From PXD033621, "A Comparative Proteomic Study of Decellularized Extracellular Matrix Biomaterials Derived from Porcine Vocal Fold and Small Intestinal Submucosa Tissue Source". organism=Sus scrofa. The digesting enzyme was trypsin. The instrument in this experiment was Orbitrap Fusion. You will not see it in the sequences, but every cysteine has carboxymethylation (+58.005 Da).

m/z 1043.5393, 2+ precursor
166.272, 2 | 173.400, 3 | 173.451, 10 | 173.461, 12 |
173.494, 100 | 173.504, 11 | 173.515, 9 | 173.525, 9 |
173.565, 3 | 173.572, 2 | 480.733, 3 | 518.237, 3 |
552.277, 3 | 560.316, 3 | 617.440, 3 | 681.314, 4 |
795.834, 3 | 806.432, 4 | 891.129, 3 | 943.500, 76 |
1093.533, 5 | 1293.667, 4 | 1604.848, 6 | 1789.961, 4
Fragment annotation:
* 552.277 = y4
* 681.314 = y5
* 1093.533 = y9
* 1293.667 = y11
* 1604.848 = y14
* 943.500 = y17^2
Candidates:
  EAPPSPLTSLALLDEYVDR: 0.90
Molecular formula: C93H148N22O32; Calculated mass: 2085.0630 Da; Neutral mass: 2085.064 Da; Order not shown by the fragments: E1-A2, P3-S5, P6-T8, S9-L10, A11-D14, Y16-R19